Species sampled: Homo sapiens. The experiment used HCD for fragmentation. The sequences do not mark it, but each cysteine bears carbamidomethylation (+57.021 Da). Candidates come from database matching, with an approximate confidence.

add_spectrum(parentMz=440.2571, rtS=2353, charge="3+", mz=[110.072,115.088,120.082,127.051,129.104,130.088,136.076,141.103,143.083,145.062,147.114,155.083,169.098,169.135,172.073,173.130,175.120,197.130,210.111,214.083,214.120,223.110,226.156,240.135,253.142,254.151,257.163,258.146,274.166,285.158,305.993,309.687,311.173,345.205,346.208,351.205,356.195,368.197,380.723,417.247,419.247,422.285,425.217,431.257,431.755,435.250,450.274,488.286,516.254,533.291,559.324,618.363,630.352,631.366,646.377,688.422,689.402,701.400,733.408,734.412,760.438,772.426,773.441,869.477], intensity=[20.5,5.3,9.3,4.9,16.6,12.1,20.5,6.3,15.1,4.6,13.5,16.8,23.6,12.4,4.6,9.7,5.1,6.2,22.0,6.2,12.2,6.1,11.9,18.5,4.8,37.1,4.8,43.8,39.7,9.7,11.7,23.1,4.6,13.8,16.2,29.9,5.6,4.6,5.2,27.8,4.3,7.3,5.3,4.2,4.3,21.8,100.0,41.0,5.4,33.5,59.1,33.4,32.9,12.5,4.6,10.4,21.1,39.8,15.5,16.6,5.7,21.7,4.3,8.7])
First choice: PGVPVPAAAAAAAQK (0.99)
Modified residues: none
Bond coverage: 12 of 14
Observed mass: 1317.749 Da
Fragment matches:
450.274,b5
559.324,y6
258.146,y2-NH3
488.286,y5
701.400,y8
254.151,b3
618.363,b7
630.352,y7
351.205,b4
417.247,y4
169.098,int(PA)
435.250,y10²⁺
772.426,y9
689.402,b8
240.135,int(PAA)
155.083,b2
129.104,y1-H2O
346.208,y3
143.083,int(AA)
147.114,y1
169.135,int(VP-CO)
214.120,int(AAA)
130.088,y1-NH3
226.156,a3
285.158,int(AAAA)
869.477,y10
141.103,int(PA-CO)
197.130,int(VP)
760.438,b9
115.088,int(AA-CO)
257.163,y2-H2O
311.173,int(PAAA)